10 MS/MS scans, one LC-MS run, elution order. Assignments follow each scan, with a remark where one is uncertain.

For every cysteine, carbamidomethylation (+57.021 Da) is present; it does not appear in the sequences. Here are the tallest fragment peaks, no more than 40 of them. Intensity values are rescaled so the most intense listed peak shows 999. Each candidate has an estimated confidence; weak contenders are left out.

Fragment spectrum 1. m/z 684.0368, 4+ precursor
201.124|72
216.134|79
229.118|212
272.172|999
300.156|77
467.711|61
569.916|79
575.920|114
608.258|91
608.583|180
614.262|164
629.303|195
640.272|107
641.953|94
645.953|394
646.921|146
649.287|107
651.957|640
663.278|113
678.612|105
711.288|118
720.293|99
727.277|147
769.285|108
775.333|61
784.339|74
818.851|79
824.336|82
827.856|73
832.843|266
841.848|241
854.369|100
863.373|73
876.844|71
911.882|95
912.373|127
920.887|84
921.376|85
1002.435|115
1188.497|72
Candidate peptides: unknown
Measured neutral mass: 2732.118 Da

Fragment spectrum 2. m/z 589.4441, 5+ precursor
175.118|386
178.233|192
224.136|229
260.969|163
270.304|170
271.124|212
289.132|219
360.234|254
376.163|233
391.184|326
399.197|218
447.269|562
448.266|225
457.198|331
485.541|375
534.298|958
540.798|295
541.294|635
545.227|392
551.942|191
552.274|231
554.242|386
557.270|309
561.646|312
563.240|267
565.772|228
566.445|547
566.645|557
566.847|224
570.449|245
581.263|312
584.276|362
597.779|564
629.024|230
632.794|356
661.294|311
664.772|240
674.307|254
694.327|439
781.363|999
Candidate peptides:
1. CKSPTSDHVN[Deamidated]GHCT[Phospho]SPTSQSCSSGKR (55%)
2. CKSPTSDHVNGHCTS[Phospho]PTSQSCSSGKR at M+1 (20%)
3. CKSPTSDHVNGHCT[Phospho]SPTSQSCSSGKR at M+1 (5%)
Measured neutral mass: 2942.184 Da
Identified fragments for the first candidate:
175.118|386 [y_1]
178.233|192 [?]
224.136|229 [y_4++]
260.969|163 [?]
270.304|170 [?]
271.124|212 [b_2-H2O]
289.132|219 [b_2]
360.234|254 [y_3]
376.163|233 [b_3]
391.184|326 [y_7++]
399.197|218 [?]
447.269|562 [y_4]
448.266|225 [?]
457.198|331 [b_8++]
485.541|375 [?]
534.298|958 [y_5]
540.798|295 [?]
541.294|635 [?]
545.227|392 [?]
551.942|191 [?]
552.274|231 [?]
554.242|386 [?]
557.270|309 [?]
561.646|312 [?]
563.240|267 [?]
565.772|228 [?]
566.445|547 [?]
566.645|557 [?]
566.847|224 [?]
570.449|245 [?]
581.263|312 [?]
584.276|362 [?]
597.779|564 [y_11++]
629.024|230 [?]
632.794|356 [?]
661.294|311 [b_6]
664.772|240 [?]
674.307|254 [?]
694.327|439 [y_6]
781.363|999 [y_7]

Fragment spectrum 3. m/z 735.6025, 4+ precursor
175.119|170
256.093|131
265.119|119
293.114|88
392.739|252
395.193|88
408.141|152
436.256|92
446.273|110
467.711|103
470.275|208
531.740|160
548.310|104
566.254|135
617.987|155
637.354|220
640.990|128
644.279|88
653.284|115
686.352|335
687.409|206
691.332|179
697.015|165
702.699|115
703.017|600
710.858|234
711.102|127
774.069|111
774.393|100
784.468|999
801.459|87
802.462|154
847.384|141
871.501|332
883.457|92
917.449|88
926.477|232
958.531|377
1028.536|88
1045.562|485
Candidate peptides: unidentified
Measured neutral mass: 2938.381 Da

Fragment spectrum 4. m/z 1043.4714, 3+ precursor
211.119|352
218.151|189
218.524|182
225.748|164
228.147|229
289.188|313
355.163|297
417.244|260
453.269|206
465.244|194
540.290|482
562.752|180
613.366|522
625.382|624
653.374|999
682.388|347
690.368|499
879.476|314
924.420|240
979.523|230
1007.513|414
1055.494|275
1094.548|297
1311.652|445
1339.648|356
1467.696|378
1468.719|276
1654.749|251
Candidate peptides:
1. ARPSQLPEQSSSAQQNGSVS[Phospho]DIS[Phospho]PVQAAK at M+1 (35%)
2. ARPSQLPEQSSSAQQNGS[Phospho]VSDIS[Phospho]PVQAAK at M+1 (30%)
3. ARPSQLPEQSSSAQQN[Deamidated]GS[Phospho]VS[Phospho]DISPVQAAK (15%)
Measured neutral mass: 3127.392 Da (M+1 peak)
Identified fragments for the first candidate:
211.119|352 [b_2-NH3]
218.151|189 [y_2]
218.524|182 [?]
225.748|164 [?]
228.147|229 [b_2]
289.188|313 [y_3]
355.163|297 [int. PEQ]
417.244|260 [y_4]
453.269|206 [?]
465.244|194 [?]
540.290|482 [b_5]
562.752|180 [?]
613.366|522 [y_6]
625.382|624 [a_6]
653.374|999 [b_6]
682.388|347 [y_7-H3PO4]
690.368|499 [?]
879.476|314 [b_8]
924.420|240 [?]
979.523|230 [?]
1007.513|414 [b_9]
1055.494|275 [?]
1094.548|297 [b_10]
1311.652|445 [?]
1339.648|356 [b_13]
1467.696|378 [b_14]
1468.719|276 [?]
1654.749|251 [?]

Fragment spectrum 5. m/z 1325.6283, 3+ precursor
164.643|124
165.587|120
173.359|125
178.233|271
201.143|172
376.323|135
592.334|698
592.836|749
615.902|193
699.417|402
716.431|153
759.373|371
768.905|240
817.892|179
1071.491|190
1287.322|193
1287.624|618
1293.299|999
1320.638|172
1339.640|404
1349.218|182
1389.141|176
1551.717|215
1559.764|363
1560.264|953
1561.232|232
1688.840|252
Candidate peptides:
1. KANSTQEPSQQPASSGASPLSASEGPES[Phospho]PGSSRPSVAGLR at M+1 (20%)
2. KANSTQEPSQQPASSGAS[Phospho]PLSASEGPESPGSSRPSVAGLR at M+1 (10%)
3. KANSTQEPS[Phospho]QQPASSGASPLSASEGPESPGSSRPSVAGLR at M+1 (5%)
4. KANSTQEPSQQPASSGASPLSAS[Phospho]EGPESPGSSRPSVAGLR at M+1 (5%)
Too few site-determining ions to place the modification firmly.
Measured neutral mass: 3973.863 Da (M+1 peak)
Identified fragments for the first candidate:
164.643|124 [?]
165.587|120 [?]
173.359|125 [?]
178.233|271 [?]
201.143|172 [?]
376.323|135 [?]
592.334|698 [y_12++]
592.836|749 [y_12++ 13C]
615.902|193 [?]
699.417|402 [y_7]
716.431|153 [?]
759.373|371 [b_7]
768.905|240 [?]
817.892|179 [?]
1071.491|190 [b_10]
1287.322|193 [?]
1287.624|618 [?]
1293.299|999 [?]
1320.638|172 [?]
1339.640|404 [y_28++]
1349.218|182 [?]
1389.141|176 [?]
1551.717|215 [?]
1559.764|363 [y_32++]
1560.264|953 [y_32++ 13C]
1561.232|232 [?]
1688.840|252 [?]

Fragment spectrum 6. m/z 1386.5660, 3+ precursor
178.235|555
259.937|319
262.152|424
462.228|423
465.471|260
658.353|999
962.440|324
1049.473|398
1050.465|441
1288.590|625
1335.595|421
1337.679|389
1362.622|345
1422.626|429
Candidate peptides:
1. TSSSSEWPSEPSKGNSLDSDECS[Phospho]LSSGTQSSGCPVAESR at M+1 (10%)
2. TSSSSEWPS[Phospho]EPSKGNSLDSDECSLSSGTQSSGCPVAESR at M+1 (5%)
3. TSSSSEWPSEPSKGNS[Phospho]LDSDECSLSSGTQSSGCPVAESR at M+1 (5%)
4. TSSSS[Phospho]EWPSEPSKGNSLDSDECSLSSGTQSSGCPVAESR at M+1 (5%)
Too few site-determining ions to place the modification firmly.
Measured neutral mass: 4156.676 Da (M+1 peak)
Identified fragments for the first candidate:
178.235|555 [?]
259.937|319 [?]
262.152|424 [y_2]
462.228|423 [y_4]
465.471|260 [?]
658.353|999 [y_6]
962.440|324 [y_9]
1049.473|398 [y_10]
1050.465|441 [?]
1288.590|625 [?]
1335.595|421 [y_13]
1337.679|389 [?]
1362.622|345 [?]
1422.626|429 [y_14]

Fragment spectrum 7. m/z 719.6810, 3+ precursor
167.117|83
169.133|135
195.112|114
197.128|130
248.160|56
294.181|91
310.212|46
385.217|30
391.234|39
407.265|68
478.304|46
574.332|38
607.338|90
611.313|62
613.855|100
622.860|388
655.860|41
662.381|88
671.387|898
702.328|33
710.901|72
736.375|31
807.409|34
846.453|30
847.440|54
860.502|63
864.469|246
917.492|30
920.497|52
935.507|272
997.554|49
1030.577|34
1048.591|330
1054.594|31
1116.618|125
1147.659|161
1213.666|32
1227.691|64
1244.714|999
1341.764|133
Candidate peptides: none found
Measured neutral mass: 2156.021 Da

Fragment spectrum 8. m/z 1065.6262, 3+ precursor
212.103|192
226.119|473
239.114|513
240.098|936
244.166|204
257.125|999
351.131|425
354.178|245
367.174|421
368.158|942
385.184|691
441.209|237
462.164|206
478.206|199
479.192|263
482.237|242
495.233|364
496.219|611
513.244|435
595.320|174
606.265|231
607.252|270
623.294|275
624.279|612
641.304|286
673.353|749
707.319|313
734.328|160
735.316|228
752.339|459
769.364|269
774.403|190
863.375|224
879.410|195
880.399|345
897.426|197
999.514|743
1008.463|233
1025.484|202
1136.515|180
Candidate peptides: unassigned
Measured neutral mass: 3193.857 Da

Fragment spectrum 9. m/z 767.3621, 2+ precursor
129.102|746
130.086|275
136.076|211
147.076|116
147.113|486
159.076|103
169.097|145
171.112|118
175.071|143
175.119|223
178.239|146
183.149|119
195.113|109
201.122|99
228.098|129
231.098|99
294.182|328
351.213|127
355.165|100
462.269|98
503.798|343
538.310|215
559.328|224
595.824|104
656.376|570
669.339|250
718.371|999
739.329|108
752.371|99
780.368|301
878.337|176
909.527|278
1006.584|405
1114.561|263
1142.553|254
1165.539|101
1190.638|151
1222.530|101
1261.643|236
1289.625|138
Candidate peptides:
1. SSADS[Phospho]PPRPPPAFK (99%)
Modifications: phosphorylation on S5
Calculated monoisotopic mass: 1532.7025 Da
Matched intensity: 76%
Cleavages seen: 8 of 13
Measured neutral mass: 1532.710 Da
Identified fragments:
129.102|746 [y_1-H2O]
130.086|275 [y_1-NH3]
136.076|211 [?]
147.076|116 [a_2]
147.113|486 [y_1]
159.076|103 [int. SA]
169.097|145 [int. PA]
171.112|118 [?]
175.071|143 [b_2]
175.119|223 [?]
178.239|146 [?]
183.149|119 [?]
195.113|109 [int. PP]
201.122|99 [?]
228.098|129 [b_3-H2O]
231.098|99 [?]
294.182|328 [y_2]
351.213|127 [int. PPR]
355.165|100 [?]
462.269|98 [y_4]
503.798|343 [y_9++]
538.310|215 [y_10-H3PO4++]
559.328|224 [y_5]
595.824|104 [y_11-H3PO4++]
656.376|570 [y_6]
669.339|250 [?]
718.371|999 [precursor-H3PO4++]
739.329|108 [?]
752.371|99 [?]
780.368|301 [b_8-H3PO4]
878.337|176 [b_8]
909.527|278 [y_8]
1006.584|405 [y_9]
1114.561|263 [?]
1142.553|254 [b_12-H3PO4]
1165.539|101 [?]
1190.638|151 [y_11-H3PO4]
1222.530|101 [b_12-H2O]
1261.643|236 [?]
1289.625|138 [b_13-H3PO4]

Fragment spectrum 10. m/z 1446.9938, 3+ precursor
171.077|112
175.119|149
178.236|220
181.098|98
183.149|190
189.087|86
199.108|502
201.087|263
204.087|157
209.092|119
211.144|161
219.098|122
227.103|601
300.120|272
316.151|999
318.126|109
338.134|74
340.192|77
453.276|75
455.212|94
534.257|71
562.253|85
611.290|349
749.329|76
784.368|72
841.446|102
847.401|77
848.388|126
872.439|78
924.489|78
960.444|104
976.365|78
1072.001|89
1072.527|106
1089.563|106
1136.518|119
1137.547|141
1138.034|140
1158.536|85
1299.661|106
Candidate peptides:
1. TSEFPTPLFSGPLEPVACGSVISEGSPLTEQEESS[Phospho]PSHDR at M+1 (40%)
2. TSEFPTPLFSGPLEPVACGSVISEGSPLTEQEES[Phospho]SPSHDR at M+1 (10%)
Too few site-determining ions to place the modification firmly.
Measured neutral mass: 4337.960 Da (M+1 peak)
Identified fragments for the first candidate:
171.077|112 [b_2-H2O]
175.119|149 [y_1]
178.236|220 [?]
181.098|98 [?]
183.149|190 [?]
189.087|86 [b_2]
199.108|502 [?]
201.087|263 [?]
204.087|157 [?]
209.092|119 [?]
211.144|161 [?]
219.098|122 [?]
227.103|601 [?]
300.120|272 [b_3-H2O]
316.151|999 [?]
318.126|109 [b_3]
338.134|74 [?]
340.192|77 [?]
453.276|75 [?]
455.212|94 [?]
534.257|71 [a_5]
562.253|85 [b_5]
611.290|349 [y_5]
749.329|76 [?]
784.368|72 [?]
841.446|102 [?]
847.401|77 [?]
848.388|126 [?]
872.439|78 [?]
924.489|78 [?]
960.444|104 [?]
976.365|78 [?]
1072.001|89 [?]
1072.527|106 [?]
1089.563|106 [?]
1136.518|119 [?]
1137.547|141 [?]
1138.034|140 [?]
1158.536|85 [?]
1299.661|106 [?]

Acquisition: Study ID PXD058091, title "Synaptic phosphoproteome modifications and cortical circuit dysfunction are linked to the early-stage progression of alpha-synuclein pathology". The analysed material came from Mus musculus. Mice were injected in the cortex or striatum with mouse alpha-synuclein preformed fibrils (PFFs) or monomeric alpha-synuclein as control to model early synucleinopathy. Phosphoproteomics of sensorimotor cortex homogenates 3 months post-injection compares PFF- versus monomer-injected animals for each injection site. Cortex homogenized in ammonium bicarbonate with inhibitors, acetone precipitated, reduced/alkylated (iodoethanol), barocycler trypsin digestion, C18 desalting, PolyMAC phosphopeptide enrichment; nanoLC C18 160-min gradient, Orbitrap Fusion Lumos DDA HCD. Sample details: strain: C57; material: sensorimotor cortex homogenate; treatment: monomeric alpha-synuclein (control); time: 3 months post-injection; extract: phosphopeptide enrichment (PolyMAC). Enzyme used for proteolysis: trypsin. Instrument used: Orbitrap Fusion Lumos. Fragmentation used: HCD.